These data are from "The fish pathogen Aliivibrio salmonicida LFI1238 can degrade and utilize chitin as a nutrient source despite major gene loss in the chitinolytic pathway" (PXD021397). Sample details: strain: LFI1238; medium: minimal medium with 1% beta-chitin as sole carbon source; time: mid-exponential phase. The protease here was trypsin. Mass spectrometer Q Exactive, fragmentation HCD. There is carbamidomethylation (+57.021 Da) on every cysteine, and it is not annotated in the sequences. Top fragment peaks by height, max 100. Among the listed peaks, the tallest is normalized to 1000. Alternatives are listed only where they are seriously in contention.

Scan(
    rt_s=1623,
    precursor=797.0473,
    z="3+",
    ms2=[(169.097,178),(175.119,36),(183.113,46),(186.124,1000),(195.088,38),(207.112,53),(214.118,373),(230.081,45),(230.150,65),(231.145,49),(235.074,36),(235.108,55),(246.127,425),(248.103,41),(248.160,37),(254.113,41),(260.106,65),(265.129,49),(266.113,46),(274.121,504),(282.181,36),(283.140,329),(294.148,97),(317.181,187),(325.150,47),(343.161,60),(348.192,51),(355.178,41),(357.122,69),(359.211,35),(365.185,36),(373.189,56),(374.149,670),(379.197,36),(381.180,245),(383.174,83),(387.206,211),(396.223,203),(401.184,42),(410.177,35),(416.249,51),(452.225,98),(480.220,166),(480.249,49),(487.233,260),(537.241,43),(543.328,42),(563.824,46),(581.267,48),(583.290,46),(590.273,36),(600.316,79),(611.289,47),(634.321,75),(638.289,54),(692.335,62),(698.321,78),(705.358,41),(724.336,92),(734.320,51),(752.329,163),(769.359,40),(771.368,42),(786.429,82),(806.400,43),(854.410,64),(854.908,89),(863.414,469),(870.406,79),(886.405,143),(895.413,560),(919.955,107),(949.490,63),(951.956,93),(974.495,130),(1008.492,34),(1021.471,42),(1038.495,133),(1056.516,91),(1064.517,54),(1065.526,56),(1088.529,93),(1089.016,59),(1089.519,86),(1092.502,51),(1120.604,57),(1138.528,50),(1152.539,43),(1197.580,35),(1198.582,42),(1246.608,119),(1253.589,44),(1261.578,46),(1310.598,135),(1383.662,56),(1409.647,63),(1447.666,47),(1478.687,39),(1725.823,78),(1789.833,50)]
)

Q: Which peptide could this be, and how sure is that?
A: NVCLIPSSAHGTNPATASMVSM[+15.9949]K, probability 99%

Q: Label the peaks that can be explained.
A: 186.124 a2 | 374.149 b3 | 895.413 y18 2+ | 274.121 internal CL | 863.414 y18-CH4SO 2+ | 246.127 internal CL-CO | 214.118 b2 | 283.140 internal NPA | 487.233 b4 | 381.180 y3 | 387.206 internal CLI | 317.181 y3-CH4SO | 169.097 internal PA | 480.220 internal PSSAH | 752.329 y7-NH3 | 886.405 y18-H2O 2+ | 1310.598 y13 | 1038.495 y10 | 974.495 y10-CH4SO | 1246.608 y13-CH4SO | 919.955 y19-CH4SO 2+ | 294.148 y2 | 951.956 y19 2+ | 724.336 y14 2+ | 600.316 b5 | 870.406 y8 | 698.321 y6 | 1725.823 y18-CH4SO | 634.321 y6-CH4SO | 357.122 b3-NH3 | 230.150 y2-CH4SO | 260.106 internal VC | 854.410 b8-NH3 | 692.335 y14-CH4SO 2+ | 343.161 internal PSSA | 373.189 internal VCL | 1383.662 y14-CH4SO | 416.249 y4-CH4SO | 1789.833 y18 | 480.249 y4 | 611.289 y5 | 1447.666 y14 | 583.290 b5-NH3 | 1253.589 y12 | 1152.539 y11 | 537.241 internal PSSAHG | 1021.471 y10-NH3 | 705.358 y7-CH4SO | 769.359 y7 | 195.088 internal HG | 235.074 internal SM[+15.9949] | 410.177 internal HGTN | 1008.492 y20 2+